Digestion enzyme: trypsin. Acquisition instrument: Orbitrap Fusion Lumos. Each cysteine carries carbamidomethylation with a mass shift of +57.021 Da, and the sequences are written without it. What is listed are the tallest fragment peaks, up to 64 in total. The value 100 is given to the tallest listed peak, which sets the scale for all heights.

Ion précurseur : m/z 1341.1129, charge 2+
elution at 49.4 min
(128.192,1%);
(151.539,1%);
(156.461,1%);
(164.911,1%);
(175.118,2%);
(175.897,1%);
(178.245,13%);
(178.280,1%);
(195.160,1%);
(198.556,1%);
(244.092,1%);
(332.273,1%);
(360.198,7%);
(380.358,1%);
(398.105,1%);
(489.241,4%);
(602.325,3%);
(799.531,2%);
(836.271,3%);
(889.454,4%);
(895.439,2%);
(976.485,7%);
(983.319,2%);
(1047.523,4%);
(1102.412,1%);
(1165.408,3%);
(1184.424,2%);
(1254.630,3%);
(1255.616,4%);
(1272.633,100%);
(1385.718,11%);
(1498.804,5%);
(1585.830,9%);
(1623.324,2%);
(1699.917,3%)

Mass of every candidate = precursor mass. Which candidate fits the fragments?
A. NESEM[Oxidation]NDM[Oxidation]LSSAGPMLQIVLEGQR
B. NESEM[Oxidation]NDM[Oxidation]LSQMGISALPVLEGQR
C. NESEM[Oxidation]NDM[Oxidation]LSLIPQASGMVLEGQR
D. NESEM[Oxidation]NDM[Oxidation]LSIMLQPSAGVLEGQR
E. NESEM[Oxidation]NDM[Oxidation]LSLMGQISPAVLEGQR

It's C: NESEM[Oxidation]NDM[Oxidation]LSLIPQASGMVLEGQR. Tally of matched b and y ions: 9 for A, 9 for B, 13 for C, 10 for D and 10 for E.

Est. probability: 99%
Peak annotations: 175.118 [y1], 360.198 [y3], 489.241 [y4], 602.325 [y5], 889.454 [y8], 976.485 [y9], 1047.523 [y10], 1272.633 [y12], 1385.718 [y13], 1498.804 [y14], 1585.830 [y15], 244.092 [b2], 836.271 [b7], 1254.630 [y12-H2O], 1255.616 [y12-NH3], 1165.408 [b10-H2O]